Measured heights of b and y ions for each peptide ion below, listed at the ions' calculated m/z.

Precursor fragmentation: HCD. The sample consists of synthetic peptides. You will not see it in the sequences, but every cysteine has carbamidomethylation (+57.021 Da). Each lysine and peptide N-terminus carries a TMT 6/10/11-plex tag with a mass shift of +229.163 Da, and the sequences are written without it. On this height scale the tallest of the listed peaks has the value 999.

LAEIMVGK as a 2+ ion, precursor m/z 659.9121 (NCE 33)
• (343.254,999) <b1+>
• (376.276,666) <y1+>
• (414.291,333) <b2+>
• (433.297,666) <y2+>
• (532.366,333) <y3+>
• (543.334,666) <b3+>
• (656.418,666) <b4+>
• (663.406,666) <y4+>
• (776.490,333) <y5+>
• (787.459,666) <b5+>
• (886.527,333) <b6+>
• (976.570,666) <y7+>

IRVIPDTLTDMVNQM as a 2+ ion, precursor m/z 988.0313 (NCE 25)
• (278.117,220) <y2+>
• (343.254,70) <b1+>
• (392.160,420) <y3+>
• (491.228,80) <y4+>
• (598.424,50) <b3+>
• (619.887,30) <b9++>
• (622.269,90) <y5+>
• (677.401,999) <b10++>
• (711.508,430) <b4+>
• (742.921,619) <b11++>
• (792.455,649) <b12++>
• (838.343,40) <y7+>
• (849.477,549) <b13++>
• (913.506,879) <b14++>
• (923.588,430) <b6+>
• (1052.475,100) <y9+>
• (1137.719,80) <b8+>
• (1238.767,60) <b9+>
• (1264.555,60) <y11+>
• (1353.794,150) <b10+>
• (1484.834,70) <b11+>
• (1583.903,70) <b12+>
• (1697.946,30) <b13+>

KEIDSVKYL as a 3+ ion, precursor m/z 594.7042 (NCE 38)
• (294.218,70) <b1++>
• (295.165,30) <y2+>
• (358.739,400) <b2++>
• (415.281,150) <b3++>
• (472.794,999) <b4++>
• (516.310,210) <b5++>
• (565.845,110) <b6++>
• (587.428,20) <b1+>
• (652.423,180) <y3+>
• (716.471,20) <b2+>
• (744.474,20) <b7++>
• (751.492,40) <y4+>
• (829.555,10) <b3+>
• (838.524,240) <y5+>
• (944.582,50) <b4+>
• (953.551,80) <y6+>
• (1031.614,30) <b5+>
• (1066.635,40) <y7+>
• (1130.682,40) <b6+>
• (1195.677,30) <y8+>

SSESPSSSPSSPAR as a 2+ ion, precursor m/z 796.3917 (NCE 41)
• (175.119,999) <y1+>
• (317.202,423) <b1+>
• (343.209,423) <y3+>
• (404.234,337) <b2+>
• (430.241,206) <y4+>
• (533.277,912) <b3+>
• (614.326,423) <y6+>
• (620.309,977) <b4+>
• (701.358,152) <y7+>
• (788.390,152) <y8+>
• (804.394,217) <b6+>
• (875.422,119) <y9+>
• (891.426,337) <b7+>
• (972.474,890) <y10+>
• (978.458,423) <b8+>
• (1059.506,630) <y11+>
• (1162.542,87) <b10+>
• (1188.549,163) <y12+>
• (1275.581,326) <y13+>

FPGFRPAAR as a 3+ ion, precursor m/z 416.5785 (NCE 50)
• (175.119,999) <y1+>
• (207.627,30) <y4++>
• (246.156,130) <y2+>
• (317.193,230) <y3+>
• (359.211,20) <y6++>
• (377.239,949) <b1+>
• (387.722,30) <y7++>
• (414.246,619) <y4+>
• (417.745,40) <b5++>
• (436.248,30) <y8++>
• (474.291,130) <b2+>
• (531.313,280) <b3+>
• (678.381,30) <b4+>
• (774.437,10) <y7+>